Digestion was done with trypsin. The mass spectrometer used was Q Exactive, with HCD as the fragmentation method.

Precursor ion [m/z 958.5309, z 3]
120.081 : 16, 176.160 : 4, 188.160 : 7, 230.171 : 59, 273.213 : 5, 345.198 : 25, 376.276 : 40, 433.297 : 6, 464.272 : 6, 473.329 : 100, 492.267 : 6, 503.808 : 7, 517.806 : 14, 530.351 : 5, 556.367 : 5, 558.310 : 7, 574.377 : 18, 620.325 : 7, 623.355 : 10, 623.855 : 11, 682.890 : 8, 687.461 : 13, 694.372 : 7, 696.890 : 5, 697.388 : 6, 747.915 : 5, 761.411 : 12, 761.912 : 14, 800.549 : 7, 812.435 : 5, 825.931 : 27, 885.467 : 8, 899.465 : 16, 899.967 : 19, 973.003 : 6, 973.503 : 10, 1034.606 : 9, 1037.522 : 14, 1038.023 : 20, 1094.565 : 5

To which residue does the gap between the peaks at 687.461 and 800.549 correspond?
The distance between the peaks is 113.088, which fits the residue mass of leucine or isoleucine (L/I), 113.084.

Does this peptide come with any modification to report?
Yes (a TMT 6/10/11-plex tag on the N-terminus, a TMT 6/10/11-plex tag on K5 and a TMT 6/10/11-plex tag on K18).

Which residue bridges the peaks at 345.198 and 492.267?
The spacing of 147.069 matches phenylalanine (F), whose residue mass is 147.068.

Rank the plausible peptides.
[TMT6plex]-DFQGK[TMT6plex]PNFEEFFEILTPK[TMT6plex]
Confidence: 99%
Other candidates: n/a

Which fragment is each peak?
473.329 is y2+ | 230.171 is whole tag | 376.276 is y1+ | 825.931 is b10++ | 345.198 is b1+ | 1038.023 is b13++ 13C | 899.967 is b11++ 13C | 574.377 is y3+ | 120.081 is immonium F | 899.465 is b11++ | 761.912 is b9++ 13C | 517.806 is b5++ | 1037.522 is b13++ | 687.461 is y4+ | 761.411 is b9++ | 623.855 is b7++ 13C | 623.355 is b7++ | 973.503 is b12++ 13C | 1034.606 is b5+ | 620.325 is b3+ | 800.549 is y5+ | 973.003 is b12++ | 492.267 is b2+ | 697.388 is b8++ 13C | 464.272 is a2+ | 556.367 is y3-H2O+ | 696.890 is b8++

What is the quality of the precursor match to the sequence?
By calculation the m/z is 958.5279, which means an error of +3.1 ppm.